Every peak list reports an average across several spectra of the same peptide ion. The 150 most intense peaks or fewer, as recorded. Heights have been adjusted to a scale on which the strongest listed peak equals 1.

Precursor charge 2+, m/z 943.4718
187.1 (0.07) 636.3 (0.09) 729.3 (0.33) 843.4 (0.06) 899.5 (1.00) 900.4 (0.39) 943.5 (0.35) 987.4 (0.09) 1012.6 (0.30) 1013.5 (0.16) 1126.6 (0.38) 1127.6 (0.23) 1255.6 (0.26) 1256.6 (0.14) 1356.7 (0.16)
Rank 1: VDGGSNTENLGLQNIQAR, 90%
Matched intensity: 88%
Bonds covered: 6 of 17
Residues whose order the peaks leave open: V1-N6, G11-L12, Q13-R18
Assignments:
| m/z | ion |
|---|---|
| 187.1 | a2 |
| 729.3 | y6 |
| 899.5 | y8 |
| 900.4 | y8+i |
| 987.4 | b10 |
| 1012.6 | y9 |
| 1013.5 | y9+i |
| 1126.6 | y10 |
| 1127.6 | y10+i |
| 1255.6 | y11 |
| 1256.6 | y11+i |
| 1356.7 | y12 |

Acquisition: Biological source: Zea mays. The method of fragmentation was HCD. Fragment m/z values are accurate only to about 0.5.